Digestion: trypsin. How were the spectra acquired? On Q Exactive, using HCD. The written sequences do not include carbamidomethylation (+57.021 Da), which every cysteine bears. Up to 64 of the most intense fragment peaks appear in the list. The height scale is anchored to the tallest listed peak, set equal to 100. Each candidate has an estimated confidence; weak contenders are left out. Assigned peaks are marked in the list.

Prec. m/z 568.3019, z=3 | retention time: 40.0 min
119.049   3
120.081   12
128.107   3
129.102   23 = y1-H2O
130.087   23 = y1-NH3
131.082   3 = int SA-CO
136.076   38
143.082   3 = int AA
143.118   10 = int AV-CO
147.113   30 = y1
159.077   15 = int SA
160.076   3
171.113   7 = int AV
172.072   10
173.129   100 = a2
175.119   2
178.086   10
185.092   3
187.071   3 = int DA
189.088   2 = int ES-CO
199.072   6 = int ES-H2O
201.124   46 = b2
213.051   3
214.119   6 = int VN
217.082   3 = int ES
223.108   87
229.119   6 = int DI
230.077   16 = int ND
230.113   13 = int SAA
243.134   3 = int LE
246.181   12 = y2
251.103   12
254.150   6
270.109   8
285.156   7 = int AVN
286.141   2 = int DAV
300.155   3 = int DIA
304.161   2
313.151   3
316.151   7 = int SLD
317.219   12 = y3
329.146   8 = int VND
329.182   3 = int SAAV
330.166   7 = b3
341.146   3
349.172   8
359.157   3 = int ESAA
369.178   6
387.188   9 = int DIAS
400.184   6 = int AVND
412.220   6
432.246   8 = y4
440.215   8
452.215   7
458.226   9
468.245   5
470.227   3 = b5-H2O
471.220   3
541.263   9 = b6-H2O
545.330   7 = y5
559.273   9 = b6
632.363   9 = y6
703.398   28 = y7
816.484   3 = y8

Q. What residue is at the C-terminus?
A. Lysine, i.e. K.

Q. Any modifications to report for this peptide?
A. No, none.

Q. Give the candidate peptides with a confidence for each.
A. SLESAAVNDIASLDAVK [high, 99%]